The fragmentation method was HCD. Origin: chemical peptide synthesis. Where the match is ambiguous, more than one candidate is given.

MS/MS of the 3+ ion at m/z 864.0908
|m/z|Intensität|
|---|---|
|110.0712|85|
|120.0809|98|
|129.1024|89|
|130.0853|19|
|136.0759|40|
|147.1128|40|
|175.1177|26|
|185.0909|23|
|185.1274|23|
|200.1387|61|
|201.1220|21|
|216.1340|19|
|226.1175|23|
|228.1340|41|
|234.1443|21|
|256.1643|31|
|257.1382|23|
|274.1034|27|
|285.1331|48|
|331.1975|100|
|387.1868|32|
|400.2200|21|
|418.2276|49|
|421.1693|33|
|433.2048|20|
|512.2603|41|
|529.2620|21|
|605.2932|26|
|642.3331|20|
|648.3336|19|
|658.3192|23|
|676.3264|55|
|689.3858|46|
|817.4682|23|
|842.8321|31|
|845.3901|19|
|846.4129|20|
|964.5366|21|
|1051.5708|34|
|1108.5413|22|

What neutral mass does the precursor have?
It comes to 2589.251 Da, via (m/z − 1.00728) × 3.

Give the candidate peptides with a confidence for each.
NLFHFGESTTGSNFSFKSALSPSK (confidence 0.99)

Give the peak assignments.
imm(H) at 110.0712; imm(F) at 120.0809; y1-H2O at 129.1024; y1-NH3 at 130.0853; y1 at 147.1128; SP internal at 185.0909; AL internal at 185.1274; a2 at 200.1387; LS internal at 201.1220; y2-H2O at 216.1340; b2 at 228.1340; y2 at 234.1443; FH-CO internal at 257.1382; GES internal at 274.1034; FH internal at 285.1331; y3 at 331.1975; y4-H2O at 400.2200; y4 at 418.2276; FGES internal at 421.1693; b4 at 512.2603; y12-NH3++ at 648.3336; y7 at 689.3858; y8 at 817.4682; b7 at 845.3901; y9 at 964.5366; y10 at 1051.5708; y21++ at 1108.5413

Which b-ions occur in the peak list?
b2, b4 and b7.